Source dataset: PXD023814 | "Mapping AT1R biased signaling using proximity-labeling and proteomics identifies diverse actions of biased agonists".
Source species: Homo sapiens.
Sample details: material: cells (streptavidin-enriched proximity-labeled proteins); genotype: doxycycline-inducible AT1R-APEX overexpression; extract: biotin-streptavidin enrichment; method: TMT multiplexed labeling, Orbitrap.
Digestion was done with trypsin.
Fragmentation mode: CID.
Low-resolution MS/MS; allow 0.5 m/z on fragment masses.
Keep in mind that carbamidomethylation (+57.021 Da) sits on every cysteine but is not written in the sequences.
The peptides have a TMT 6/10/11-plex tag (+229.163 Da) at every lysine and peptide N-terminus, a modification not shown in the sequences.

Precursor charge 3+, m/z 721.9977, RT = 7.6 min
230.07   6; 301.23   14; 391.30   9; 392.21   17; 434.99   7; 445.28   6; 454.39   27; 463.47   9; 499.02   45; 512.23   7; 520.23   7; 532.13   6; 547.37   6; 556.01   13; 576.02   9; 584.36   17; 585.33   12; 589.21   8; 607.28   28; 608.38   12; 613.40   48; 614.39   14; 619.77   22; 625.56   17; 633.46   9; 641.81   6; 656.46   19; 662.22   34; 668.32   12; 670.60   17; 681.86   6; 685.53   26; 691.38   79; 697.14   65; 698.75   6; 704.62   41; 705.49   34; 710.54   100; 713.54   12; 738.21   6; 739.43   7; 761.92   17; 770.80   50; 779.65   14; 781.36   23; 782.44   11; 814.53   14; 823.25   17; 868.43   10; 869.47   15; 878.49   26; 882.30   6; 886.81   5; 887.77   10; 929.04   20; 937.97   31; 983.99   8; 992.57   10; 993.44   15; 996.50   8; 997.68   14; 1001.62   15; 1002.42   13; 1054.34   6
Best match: APNTPASGANGDGSMSQTQSG (confidence 99%)
Chemical formula: C82[13C]4H139N26[15N]O36S; Calculated mass: 2162.9701 Da; Intensity explained: 40%; Bonds covered: 16 of 20; Taxon: Achromobacter lyticus; Observed mass: 2162.971 Da; Peptide ends: one end was not made by the enzyme; Residues the ladder does not order: P2-N3, G8-A9, T18-Q19, S20-G21
Peaks accounted for:
- b(1), 301.23
- y(4), 392.21
- b(9)++, 499.02
- b(3), 512.23
- y(5), 520.23
- b(10)++, 556.01
- b(11)++, 584.36
- y(6)-H2O, 589.21
- y(6), 607.28
- y(6) M+1, 608.38
- b(4), 613.40
- b(4) M+1, 614.39
- b(12)++, 641.81
- b(13)++, 670.60
- b(5), 710.54
- y(7), 738.21
- b(15)++, 779.65
- b(6), 781.36
- b(6) M+1, 782.44
- b(16)++, 823.25
- b(7), 868.43
- y(9), 882.30
- b(17)++, 886.81
- b(19)-H2O++, 992.57
- b(9), 996.50
- b(19)++, 1001.62
- y(11), 1054.34